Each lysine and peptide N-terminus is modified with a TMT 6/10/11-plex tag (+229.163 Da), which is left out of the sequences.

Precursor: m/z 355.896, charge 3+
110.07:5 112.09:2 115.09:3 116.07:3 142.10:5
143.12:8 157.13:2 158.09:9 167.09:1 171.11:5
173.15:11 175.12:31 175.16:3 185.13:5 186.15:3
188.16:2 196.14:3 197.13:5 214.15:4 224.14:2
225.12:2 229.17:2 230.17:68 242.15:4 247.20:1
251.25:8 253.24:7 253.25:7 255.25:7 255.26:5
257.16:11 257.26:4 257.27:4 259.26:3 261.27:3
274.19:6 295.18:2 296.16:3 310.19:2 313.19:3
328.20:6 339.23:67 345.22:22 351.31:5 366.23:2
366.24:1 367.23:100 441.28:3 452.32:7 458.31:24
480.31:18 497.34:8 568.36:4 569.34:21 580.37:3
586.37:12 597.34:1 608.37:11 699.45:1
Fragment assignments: 110.07: imm. H, 112.09: imm. R-NH3, 143.12: internal AV-CO, 157.13: internal LA-CO, 158.09: y1-NH3+, 171.11: internal AV, 175.12: y1+, 185.13: internal LA, 214.15: internal IQ-CO, 230.17: tag ion, 242.15: internal IQ, 257.16: y2-NH3+, 274.19: y2+, 313.19: internal QLA, 328.20: y3-NH3+, 339.23: a1+, 345.22: y3+, 367.23: b1+, 441.28: y4-NH3+, 452.32: a2+, 458.31: y4+, 480.31: b2+, 569.34: y5-NH3+, 580.37: a3+, 586.37: y5+, 608.37: b3+, 699.45: y6+
Suggested sequence: HIQLAVR (almost certain)
Molecular formula: C45[13C]4H85N14[15N]O11
Theoretical neutral mass: 1064.6658 Da
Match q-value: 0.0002
Measured neutral mass: 1064.666 Da

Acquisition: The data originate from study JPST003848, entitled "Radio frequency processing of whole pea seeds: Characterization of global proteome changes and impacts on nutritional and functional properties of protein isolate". The material is from Lathyrus oleraceus subsp. oleraceus. The sample: material: seed protein isolate. Enzyme: trypsin. Run on Q Exactive.